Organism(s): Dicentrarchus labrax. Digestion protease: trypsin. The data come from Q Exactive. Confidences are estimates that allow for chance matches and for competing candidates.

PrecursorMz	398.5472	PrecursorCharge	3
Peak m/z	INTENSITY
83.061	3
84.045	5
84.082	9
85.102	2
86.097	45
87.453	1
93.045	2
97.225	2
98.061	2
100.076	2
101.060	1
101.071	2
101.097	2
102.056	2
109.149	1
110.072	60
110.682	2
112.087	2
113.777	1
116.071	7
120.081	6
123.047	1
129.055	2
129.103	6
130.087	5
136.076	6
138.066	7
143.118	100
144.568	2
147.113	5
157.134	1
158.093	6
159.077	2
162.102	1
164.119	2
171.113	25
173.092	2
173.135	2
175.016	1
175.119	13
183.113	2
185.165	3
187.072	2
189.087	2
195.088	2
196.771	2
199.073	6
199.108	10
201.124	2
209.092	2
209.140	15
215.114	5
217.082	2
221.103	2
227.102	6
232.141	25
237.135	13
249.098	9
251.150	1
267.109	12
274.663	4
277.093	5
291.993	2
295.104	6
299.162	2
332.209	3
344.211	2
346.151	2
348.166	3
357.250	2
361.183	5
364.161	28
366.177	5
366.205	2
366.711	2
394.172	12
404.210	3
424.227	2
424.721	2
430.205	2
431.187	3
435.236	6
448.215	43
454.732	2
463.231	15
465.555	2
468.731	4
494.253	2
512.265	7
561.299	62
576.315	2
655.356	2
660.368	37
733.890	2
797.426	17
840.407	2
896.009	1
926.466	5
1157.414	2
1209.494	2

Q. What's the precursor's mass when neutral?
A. Result 1192.620 Da; calc: (m/z − 1.00728) × 3.

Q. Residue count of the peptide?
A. It contains 11 residues.

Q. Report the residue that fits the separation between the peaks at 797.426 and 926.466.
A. A difference of 129.040 is observed; it matches glutamate (E), residue mass 129.043.

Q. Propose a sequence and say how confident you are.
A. AVPEHVISEGR, 99%

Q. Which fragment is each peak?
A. 143.118 = a2+, 561.299 = y5+, 110.072 = imm. H, 86.097 = imm. L/I, 448.215 = y4+, 660.368 = y6+, 364.161 = internal PEH, 232.141 = y2+, 171.113 = b2+, 797.426 = y7+, 463.231 = internal VPEH, 209.140 = internal HV-CO, 237.135 = internal HV, 175.119 = y1+, 267.109 = internal EH, 199.108 = internal PE-CO, 249.098 = internal EH-H2O, 512.265 = y9++, 227.102 = internal PE, 199.073 = internal SE-H2O, 158.093 = y1-NH3+, 215.114 = y2-NH3+, 926.466 = y8+, 366.177 = internal EHV, 361.183 = y3+, 84.045 = imm. E-H2O, 348.166 = internal EHV-H2O, 431.187 = y4-NH3+, 454.732 = y8-H2O++, 209.092 = internal PE-H2O, 189.087 = internal SE-CO, 430.205 = y4-H2O+, 112.087 = imm. R-NH3, 102.056 = imm. E, 576.315 = internal PEHVI, 346.151 = internal PEH-H2O, 187.072 = internal EG, 201.124 = internal IS, 217.082 = internal SE, 159.077 = internal EG-CO, 183.113 = internal IS-H2O

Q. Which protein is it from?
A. Sulfurtransferase (LOC127354484, A0A8P4KQJ4), residues 278 to 288.